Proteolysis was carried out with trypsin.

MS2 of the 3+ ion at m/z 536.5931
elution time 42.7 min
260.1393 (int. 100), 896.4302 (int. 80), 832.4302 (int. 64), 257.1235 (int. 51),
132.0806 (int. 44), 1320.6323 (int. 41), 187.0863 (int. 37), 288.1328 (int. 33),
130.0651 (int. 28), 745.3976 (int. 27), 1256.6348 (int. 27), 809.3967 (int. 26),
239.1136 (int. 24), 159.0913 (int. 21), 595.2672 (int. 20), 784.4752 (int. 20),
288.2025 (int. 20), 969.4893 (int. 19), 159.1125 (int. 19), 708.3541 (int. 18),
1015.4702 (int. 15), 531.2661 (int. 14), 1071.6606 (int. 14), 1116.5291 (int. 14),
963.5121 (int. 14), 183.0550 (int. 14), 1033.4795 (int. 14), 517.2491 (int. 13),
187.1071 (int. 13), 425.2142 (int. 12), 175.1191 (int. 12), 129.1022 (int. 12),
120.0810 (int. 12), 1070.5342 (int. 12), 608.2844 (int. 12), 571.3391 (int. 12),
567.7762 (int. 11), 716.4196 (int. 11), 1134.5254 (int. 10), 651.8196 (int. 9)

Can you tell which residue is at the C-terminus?
R = arginine.

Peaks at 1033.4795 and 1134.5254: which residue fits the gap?
Delta = 101.0459; match: threonine (T) (residue mass 101.0477).

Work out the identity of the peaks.
159.0913	imm W
159.1125	int(SV-CO)
175.1191	y1
187.1071	int(SV)
239.1136	int(TH)
260.1393	a2
288.1328	b2
425.2142	int(SVTH)
517.2491	y8^2
531.2661	y4-CH4SO
567.7762	y9^2
595.2672	y4
651.8196	y11-H2O^2
708.3541	y5
745.3976	y6-CH4SO
809.3967	y6
832.4302	y7-CH4SO
896.4302	y7
969.4893	y8-CH4SO
1015.4702	y8-H2O
1033.4795	y8
1070.5342	y9-CH4SO
1116.5291	y9-H2O
1134.5254	y9
1256.6348	y11-CH4SO
1320.6323	y11

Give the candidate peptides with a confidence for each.
TWSVTHSTLSM[+15.9949]WR (confidence 99%)

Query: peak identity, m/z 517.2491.
m/z 517.2491 is y8^2: the last 8 residues (HSTLSMWR), charge 2+.

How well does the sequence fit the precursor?
m/z (calc) = 536.5927; error = +0.8 ppm.